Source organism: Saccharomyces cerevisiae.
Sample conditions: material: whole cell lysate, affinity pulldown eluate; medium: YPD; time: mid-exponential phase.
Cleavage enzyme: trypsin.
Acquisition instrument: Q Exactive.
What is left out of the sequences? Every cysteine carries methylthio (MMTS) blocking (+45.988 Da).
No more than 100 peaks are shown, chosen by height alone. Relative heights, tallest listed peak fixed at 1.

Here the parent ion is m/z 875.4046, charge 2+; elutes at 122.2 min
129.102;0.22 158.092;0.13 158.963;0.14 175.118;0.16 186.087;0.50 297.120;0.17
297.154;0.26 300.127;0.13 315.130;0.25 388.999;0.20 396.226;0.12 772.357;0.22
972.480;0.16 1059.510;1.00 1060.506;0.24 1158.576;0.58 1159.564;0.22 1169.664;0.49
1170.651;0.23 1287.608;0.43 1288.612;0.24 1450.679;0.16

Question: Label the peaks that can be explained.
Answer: 175.118 is y1, 772.357 is y6, 972.480 is y8, 1059.510 is y9, 1158.576 is y10, 1287.608 is y11, 1450.679 is y12, 186.087 is b2, 300.127 is b3, 158.092 is a2, 1060.506 is y9 iso1, 1288.612 is y11 iso1

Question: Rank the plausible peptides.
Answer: NANYEVSSLFYGTER (very high)